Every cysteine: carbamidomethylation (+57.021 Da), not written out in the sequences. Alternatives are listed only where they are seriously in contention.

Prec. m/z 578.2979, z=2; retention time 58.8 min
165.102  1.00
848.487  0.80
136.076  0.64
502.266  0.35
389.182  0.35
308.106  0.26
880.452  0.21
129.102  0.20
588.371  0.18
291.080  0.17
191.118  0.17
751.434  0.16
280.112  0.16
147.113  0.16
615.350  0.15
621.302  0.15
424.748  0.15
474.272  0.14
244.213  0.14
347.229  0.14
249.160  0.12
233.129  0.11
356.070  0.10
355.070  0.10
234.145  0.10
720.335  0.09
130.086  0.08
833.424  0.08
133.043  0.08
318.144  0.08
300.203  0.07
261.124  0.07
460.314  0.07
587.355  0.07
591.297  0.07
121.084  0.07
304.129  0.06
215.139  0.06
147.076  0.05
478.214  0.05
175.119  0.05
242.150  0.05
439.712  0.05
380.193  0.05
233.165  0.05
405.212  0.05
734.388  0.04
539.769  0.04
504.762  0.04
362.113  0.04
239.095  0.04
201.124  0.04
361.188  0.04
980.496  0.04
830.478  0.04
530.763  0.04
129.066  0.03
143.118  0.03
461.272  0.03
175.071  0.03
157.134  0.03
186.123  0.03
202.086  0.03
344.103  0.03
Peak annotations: y1 +K 147.11; y2 +S 234.15; y3 +I 347.23; y4 +I 460.31; y6 +GA 588.37; y7 +Y 751.43; y8 +P 848.49; y8++ 424.75; y9++ +C 504.76; b2 +FC 308.11; y1-H2O 129.10; y1-NH3 130.09; y8-H2O 830.48; a2 280.11; GAI internal 242.15; PYG internal 318.14; PYGA internal 389.18; YGAI internal 405.21; PYGAI internal 502.27; PYGAII internal 615.35; C(cam) immonium 133.04; Y immonium 136.08
Interpretation: FCPYGAIISK (99%)
Elemental formula: C54H82N12O14S
Monoisotopic mass: 1154.5794 Da
Precursor mass error: +1.6 ppm
Matched intensity: 52%
Bond coverage: 8 of 9
Protein: Fe-hydrogenase, putative (EHI_005060, A0A8U0WQ60)
Protein positions: 160-169
Precursor neutral mass: 1154.581 Da
Order taken from the database: G5-A6
Likely co-fragmented peptide: LEHYPHTISYGNYLCNSLK, charge 4, m/z 578.03; its peaks: b3 380.19; y4 461.27; y5 621.30; y6 734.39

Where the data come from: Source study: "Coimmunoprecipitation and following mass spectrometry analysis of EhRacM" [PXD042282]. The biological source of the sample is Entamoeba histolytica HM-1:IMSS. Sample conditions: strain: HM-1:IMSS; material: trophozoites; genotype: HA-EhRacM overexpression; treatment: DSP crosslinking; medium: BIS medium; extract: anti-HA co-immunoprecipitation eluate. Digestion: trypsin. MS instrument: Orbitrap Fusion Lumos.